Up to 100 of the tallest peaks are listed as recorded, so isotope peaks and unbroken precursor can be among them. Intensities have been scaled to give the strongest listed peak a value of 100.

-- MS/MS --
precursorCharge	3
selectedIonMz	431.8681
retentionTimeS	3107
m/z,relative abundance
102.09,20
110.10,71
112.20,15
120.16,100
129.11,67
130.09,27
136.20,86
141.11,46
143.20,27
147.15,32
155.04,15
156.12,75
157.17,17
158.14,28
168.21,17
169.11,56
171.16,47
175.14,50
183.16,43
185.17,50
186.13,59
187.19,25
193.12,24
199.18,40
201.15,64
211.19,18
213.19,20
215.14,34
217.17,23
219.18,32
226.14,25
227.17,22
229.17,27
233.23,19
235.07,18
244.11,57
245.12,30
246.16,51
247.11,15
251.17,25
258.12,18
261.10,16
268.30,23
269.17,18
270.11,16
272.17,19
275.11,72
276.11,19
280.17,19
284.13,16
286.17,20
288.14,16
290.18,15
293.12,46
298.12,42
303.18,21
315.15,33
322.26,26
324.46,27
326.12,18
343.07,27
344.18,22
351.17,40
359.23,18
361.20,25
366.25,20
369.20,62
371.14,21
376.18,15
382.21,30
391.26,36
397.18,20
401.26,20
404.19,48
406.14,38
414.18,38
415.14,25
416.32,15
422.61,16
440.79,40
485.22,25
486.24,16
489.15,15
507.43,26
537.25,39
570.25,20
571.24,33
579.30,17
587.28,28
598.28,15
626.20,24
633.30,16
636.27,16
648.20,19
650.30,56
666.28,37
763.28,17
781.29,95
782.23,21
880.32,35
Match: ANEVVDEMLHH
Probability: 99%
Modifications: none | Formula: C54H84N16O19S | Monoisotopic mass: 1292.5819 Da | Mass error: +0.4 ppm | Matched intensity: 25% | Cleavages seen: 9 of 10
Ions assigned: 156.12 y1, 293.12 y2, 406.14 y3, 537.25 y4, 666.28 y5, 781.29 y6, 391.26 y6++, 880.32 y7, 440.79 y7++, 186.13 b2, 315.15 b3, 414.18 b4, 275.11 y2-H2O, 397.18 b4-NH3, 158.14 a2 or b3++, 110.10 imm. H, 782.23 y6 iso1

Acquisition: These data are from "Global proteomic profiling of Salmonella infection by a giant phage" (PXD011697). The material is from Salmonella phage SPN3US. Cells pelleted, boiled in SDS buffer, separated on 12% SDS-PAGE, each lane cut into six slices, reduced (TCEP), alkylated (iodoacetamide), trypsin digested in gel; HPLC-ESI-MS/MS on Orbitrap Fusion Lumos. Experimental condition: material: cells; medium: M9CA medium with glucose. Proteins were digested with trypsin. Acquisition was done on Orbitrap Fusion Lumos. Fragments were measured at unit resolution, so match them within 0.5 m/z.